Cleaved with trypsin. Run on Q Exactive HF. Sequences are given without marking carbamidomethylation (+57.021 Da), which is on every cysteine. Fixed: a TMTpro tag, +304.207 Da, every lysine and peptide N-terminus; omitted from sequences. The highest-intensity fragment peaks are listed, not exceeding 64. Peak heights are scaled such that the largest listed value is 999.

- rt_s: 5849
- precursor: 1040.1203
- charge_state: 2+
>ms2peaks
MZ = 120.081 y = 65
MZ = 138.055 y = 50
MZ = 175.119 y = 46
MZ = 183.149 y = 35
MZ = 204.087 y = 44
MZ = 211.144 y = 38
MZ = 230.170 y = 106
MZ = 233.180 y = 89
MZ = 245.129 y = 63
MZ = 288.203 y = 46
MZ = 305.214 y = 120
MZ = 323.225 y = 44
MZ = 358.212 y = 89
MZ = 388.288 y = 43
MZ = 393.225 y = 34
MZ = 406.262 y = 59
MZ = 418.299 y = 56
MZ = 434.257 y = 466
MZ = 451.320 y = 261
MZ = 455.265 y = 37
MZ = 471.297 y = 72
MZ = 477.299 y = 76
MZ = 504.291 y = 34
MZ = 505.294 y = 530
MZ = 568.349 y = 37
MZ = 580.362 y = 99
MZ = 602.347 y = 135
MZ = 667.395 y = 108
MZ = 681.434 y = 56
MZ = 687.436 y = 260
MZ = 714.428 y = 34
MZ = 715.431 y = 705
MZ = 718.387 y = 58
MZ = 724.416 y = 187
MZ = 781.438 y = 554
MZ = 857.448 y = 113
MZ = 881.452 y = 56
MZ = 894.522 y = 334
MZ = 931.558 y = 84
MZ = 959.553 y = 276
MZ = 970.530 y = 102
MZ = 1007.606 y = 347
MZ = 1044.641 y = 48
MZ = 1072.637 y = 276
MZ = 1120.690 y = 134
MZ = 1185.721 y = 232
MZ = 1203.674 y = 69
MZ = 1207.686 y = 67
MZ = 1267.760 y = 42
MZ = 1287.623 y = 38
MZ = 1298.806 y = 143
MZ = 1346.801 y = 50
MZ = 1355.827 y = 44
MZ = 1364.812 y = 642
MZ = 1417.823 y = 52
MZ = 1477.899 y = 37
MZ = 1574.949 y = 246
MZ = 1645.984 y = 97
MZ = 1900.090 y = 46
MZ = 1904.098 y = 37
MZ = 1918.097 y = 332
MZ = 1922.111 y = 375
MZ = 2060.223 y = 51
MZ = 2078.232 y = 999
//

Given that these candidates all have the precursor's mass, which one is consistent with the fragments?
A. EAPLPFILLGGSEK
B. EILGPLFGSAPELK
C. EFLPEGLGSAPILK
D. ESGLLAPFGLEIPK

The answer is A. Matches (b and y ions) = 22 for A, 3 for B, 4 for C and 3 for D.

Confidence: 0.99
Peaks accounted for:
451.320	y1
580.362	y2
667.395	y3
724.416	y4
781.438	y5
894.522	y6
1007.606	y7
1120.690	y8
1267.760	y9
1364.812	y10
1477.899	y11
1574.949	y12
1645.984	y13
434.257	b1
505.294	b2
602.347	b3
715.431	b4
959.553	b6
1072.637	b7
1185.721	b8
1298.806	b9
1355.827	b10
1346.801	y10-H2O
406.262	a1
477.299	a2
687.436	a4
931.558	a6
1044.641	a7
183.149	internal PL-CO
211.144	internal PL
245.129	internal PF
358.212	internal LPF
455.265	internal PLPF
471.297	internal LPFI
568.349	internal PLPFI
681.434	internal PLPFIL
120.081	imm F
305.214	whole tag